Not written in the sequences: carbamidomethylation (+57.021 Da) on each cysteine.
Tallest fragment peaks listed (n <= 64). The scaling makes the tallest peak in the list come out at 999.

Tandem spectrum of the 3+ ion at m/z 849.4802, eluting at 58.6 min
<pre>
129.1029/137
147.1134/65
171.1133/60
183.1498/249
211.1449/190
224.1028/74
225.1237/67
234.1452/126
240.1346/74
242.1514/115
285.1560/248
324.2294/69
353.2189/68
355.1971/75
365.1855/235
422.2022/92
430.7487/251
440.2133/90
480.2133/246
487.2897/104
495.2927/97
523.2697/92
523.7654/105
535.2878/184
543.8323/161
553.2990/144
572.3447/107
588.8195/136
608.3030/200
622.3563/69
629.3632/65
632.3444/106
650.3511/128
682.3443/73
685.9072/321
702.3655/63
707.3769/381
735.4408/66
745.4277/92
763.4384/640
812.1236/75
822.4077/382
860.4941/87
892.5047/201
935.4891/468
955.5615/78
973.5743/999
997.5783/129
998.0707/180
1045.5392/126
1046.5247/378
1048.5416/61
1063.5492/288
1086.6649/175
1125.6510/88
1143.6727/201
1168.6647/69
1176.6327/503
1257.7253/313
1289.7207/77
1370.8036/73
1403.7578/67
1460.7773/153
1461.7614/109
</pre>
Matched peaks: 147.1134 = y1 | 234.1452 = y2 | 365.1855 = y3 | 480.2133 = y4 | 608.3030 = y5 | 707.3769 = y6 | 822.4077 = y7 | 935.4891 = y8 | 1063.5492 = y9 | 1176.6327 = y10 | 588.8195 = y10^2+ | 1289.7207 = y11 | 1403.7578 = y12 | 1460.7773 = y13 | 892.5047 = y16^2+ | 997.5783 = y18^2+ | 1168.6647 = y22^2+ | 211.1449 = b2 | 355.1971 = b4 | 553.2990 = b6 | 650.3511 = b7 | 763.4384 = b8 | 860.4941 = b9 | 973.5743 = b10 | 1086.6649 = b11 | 1143.6727 = b12 | 1257.7253 = b13 | 1370.8036 = b14 | 129.1029 = y1-H2O | 1045.5392 = y9-H2O | 1046.5247 = y9-NH3 | 523.2697 = y9-H2O^2+ | 523.7654 = y9-NH3^2+ | 535.2878 = b6-H2O | 632.3444 = b7-H2O | 745.4277 = b8-H2O | 955.5615 = b10-H2O | 183.1498 = a2 | 622.3563 = a7 | 735.4408 = a8 | 171.1133 = int. IG | 242.1514 = int. LQ | 285.1560 = int. IGN | 324.2294 = int. LPI | 495.2927 = int. PIIGN
ID: PLSGPTPLPIIGNILQLDVKDMSK
ID confidence: moderate, 75%
Observed mass: 2545.419 Da

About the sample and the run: The analysed material came from Homo sapiens. The protease used was trypsin. The peptide ions were fragmented by HCD.